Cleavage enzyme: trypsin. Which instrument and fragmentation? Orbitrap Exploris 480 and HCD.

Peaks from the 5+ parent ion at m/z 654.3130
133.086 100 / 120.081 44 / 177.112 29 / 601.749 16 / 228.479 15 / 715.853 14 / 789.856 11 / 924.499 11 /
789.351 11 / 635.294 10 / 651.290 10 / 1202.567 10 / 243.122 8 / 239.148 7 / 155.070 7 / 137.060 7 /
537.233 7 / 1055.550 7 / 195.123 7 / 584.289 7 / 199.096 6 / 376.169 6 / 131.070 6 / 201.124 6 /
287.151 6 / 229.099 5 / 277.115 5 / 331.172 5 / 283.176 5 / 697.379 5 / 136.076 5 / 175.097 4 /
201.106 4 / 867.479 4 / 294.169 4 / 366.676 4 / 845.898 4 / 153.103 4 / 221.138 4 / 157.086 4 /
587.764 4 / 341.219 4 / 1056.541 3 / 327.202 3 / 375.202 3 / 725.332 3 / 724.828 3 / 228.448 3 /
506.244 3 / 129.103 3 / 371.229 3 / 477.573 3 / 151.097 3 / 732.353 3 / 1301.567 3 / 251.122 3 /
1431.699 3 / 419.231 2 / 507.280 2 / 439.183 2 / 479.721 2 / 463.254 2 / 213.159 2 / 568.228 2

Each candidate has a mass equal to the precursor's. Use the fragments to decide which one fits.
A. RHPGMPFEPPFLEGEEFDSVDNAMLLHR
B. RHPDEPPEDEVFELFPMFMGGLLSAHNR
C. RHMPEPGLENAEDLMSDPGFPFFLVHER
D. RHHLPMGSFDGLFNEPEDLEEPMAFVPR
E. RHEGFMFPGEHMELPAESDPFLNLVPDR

B, i.e. RHPDEPPEDEVFELFPMFMGGLLSAHNR.

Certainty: near certain
Fragment ions: 120.081: imm F | 294.169: b2 | 341.219: GGLL internal | 366.676: b6(2+) | 371.229: GLLS internal | 376.169: FPM internal | 439.183: PDEP internal | 477.573: y13(3+) | 479.721: b8(2+) | 506.244: b4 | 537.233: b9(2+) | 568.228: PPEDE internal | 584.289: y5 | 601.749: b10(2+) | 635.294: b5 | 651.290: b11(2+) | 697.379: y6 | 715.853: y13(2+) | 724.828: b12(2+) | 725.332: b12(2+) 13C | 732.353: b6 | 789.351: b13(2+) | 789.856: b13(2+) 13C | 845.898: b14(2+) | 867.479: y8 | 924.499: y9 | 1055.550: y10 | 1301.567: b11